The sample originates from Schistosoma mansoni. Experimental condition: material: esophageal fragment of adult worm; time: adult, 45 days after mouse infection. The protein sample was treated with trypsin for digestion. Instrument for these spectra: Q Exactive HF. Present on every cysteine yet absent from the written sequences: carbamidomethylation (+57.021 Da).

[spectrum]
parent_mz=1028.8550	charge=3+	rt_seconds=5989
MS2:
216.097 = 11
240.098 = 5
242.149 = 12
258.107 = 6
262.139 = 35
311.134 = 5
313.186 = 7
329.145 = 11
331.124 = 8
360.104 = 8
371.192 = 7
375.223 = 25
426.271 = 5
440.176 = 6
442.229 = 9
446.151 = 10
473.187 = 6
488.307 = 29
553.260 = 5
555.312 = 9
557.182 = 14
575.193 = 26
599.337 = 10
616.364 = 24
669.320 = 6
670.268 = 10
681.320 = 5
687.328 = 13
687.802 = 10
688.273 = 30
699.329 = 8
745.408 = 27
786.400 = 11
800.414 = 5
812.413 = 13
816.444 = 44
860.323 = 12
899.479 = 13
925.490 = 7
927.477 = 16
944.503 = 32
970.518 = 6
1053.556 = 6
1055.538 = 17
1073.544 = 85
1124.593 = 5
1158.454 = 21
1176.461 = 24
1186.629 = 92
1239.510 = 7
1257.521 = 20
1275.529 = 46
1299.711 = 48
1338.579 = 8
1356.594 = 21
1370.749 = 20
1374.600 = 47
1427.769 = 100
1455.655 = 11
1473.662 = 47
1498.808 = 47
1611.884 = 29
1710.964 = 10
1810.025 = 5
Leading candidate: SQDDEIGDGTTGVVVLAGALLEQAEQLLDK
Conf.: 99%
PTMs: none | Calculated mass: 3083.5510 Da | Share of listed intensity explained: 88% | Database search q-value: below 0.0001 | Protein match: T-complex protein 1 subunit epsilon (G4VF75) | Organism: Schistosoma mansoni | Order not shown by the fragments: S1-Q2, G7-D8, G9-G12, D29-K30
Peak labels:
y2: 262.139
y3: 375.223
y4: 488.307
y5: 616.364
y6: 745.408
y7: 816.444
y8: 944.503
y9: 1073.544
y10: 1186.629
y11: 1299.711
y12: 1370.749
y13: 1427.769
y14: 1498.808
y15: 1611.884
y16: 1710.964
y17: 1810.025
b2: 216.097
b3: 331.124
b4: 446.151
b5: 575.193
b6: 688.273
b8: 860.323
b12: 1176.461
b13: 1275.529
b14: 1374.600
b15: 1473.662
y5-NH3: 599.337
y8-NH3: 927.477
y9-H2O: 1055.538
b5-H2O: 557.182
b6-H2O: 670.268
b12-H2O: 1158.454
b13-H2O: 1257.521
b14-H2O: 1356.594
b15-H2O: 1455.655
internal EQ-H2O: 240.098
internal QL: 242.149
internal EQ: 258.107
internal EQA-H2O: 311.134
internal LAGA: 313.186
internal EQA: 329.145
internal DDE: 360.104
internal LEQ: 371.192
internal LEQA: 442.229
internal DDEI: 473.187